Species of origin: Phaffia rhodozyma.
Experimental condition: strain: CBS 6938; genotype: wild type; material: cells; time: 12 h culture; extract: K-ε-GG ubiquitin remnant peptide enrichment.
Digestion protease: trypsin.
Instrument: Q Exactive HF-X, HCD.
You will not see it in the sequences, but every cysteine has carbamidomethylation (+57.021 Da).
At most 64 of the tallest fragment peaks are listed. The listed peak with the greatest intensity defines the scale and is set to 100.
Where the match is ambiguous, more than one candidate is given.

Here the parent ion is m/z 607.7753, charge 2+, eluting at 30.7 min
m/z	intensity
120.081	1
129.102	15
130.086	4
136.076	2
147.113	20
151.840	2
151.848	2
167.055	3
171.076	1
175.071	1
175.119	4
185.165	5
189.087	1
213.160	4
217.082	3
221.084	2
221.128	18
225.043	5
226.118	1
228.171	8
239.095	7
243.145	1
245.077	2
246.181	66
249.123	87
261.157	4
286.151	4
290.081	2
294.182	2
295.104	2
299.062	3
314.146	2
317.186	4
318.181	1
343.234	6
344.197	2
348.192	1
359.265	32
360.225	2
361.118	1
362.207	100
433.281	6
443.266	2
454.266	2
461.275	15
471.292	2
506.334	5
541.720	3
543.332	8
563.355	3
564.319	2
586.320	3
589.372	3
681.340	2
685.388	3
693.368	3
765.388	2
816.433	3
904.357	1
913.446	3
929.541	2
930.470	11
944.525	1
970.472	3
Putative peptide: DEGGYEFK(gg)R
Estimated confidence: good, 90%
Error: -0.3 ppm; Bond coverage: 5 of 8; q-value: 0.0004; Order taken from the database: D1-E2, G4-Y5, F7-K8
Peak identities: 120.081 -> F immonium; 136.076 -> Y immonium; 175.119 -> y_1; 217.082 -> a_2; 245.077 -> b_2; 564.319 -> y_3; 693.368 -> y_4; 913.446 -> y_6; 970.472 -> y_7